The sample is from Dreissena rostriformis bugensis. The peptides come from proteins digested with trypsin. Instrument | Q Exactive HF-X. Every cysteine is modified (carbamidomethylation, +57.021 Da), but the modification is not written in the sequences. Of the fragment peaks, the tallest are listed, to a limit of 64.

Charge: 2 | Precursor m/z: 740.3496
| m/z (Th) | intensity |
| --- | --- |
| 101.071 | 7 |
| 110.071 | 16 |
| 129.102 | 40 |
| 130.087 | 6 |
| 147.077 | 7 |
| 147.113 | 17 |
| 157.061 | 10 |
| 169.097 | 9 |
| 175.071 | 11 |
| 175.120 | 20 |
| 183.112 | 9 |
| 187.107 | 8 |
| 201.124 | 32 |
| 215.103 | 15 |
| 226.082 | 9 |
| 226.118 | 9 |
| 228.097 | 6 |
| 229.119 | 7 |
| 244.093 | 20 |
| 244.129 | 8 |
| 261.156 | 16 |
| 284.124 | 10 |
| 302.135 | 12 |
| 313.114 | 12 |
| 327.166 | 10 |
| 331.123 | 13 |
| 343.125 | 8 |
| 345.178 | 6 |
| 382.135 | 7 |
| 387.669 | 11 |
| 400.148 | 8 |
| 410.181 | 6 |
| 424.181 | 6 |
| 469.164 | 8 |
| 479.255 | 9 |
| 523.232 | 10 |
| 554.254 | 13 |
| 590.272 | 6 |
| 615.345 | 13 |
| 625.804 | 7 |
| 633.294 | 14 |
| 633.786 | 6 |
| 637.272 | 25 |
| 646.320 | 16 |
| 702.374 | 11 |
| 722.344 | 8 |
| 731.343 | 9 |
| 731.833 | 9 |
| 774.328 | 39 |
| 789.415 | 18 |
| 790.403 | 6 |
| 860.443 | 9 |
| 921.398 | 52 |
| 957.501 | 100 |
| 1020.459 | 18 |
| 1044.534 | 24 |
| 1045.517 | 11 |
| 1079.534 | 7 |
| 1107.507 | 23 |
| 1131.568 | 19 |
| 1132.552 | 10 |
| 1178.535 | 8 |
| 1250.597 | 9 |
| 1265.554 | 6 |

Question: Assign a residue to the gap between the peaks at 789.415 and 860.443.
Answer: Difference 71.028, in line with alanine (A) (residue mass 71.037).

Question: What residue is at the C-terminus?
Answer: That is arginine (R).

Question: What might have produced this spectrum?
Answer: SSSSSSPASSPLTER
Estimated confidence: 99%
Competing matches: nothing close

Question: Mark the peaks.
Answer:
- 147.08: a2
- 157.06: b2-H2O
- 175.07: b2
- 175.12: y1
- 244.09: b3-H2O
- 331.12: b4-H2O
- 479.26: y9^2
- 615.35: y5
- 702.37: y6
- 731.34: precursor-H2O^2
- 731.83: precursor-NH3^2
- 789.42: y7
- 860.44: y8
- 957.50: y9
- 1044.53: y10
- 1131.57: y11

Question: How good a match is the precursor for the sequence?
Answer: Theoretical m/z = 740.3497, thus error = -0.2 ppm.

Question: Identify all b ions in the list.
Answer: b2.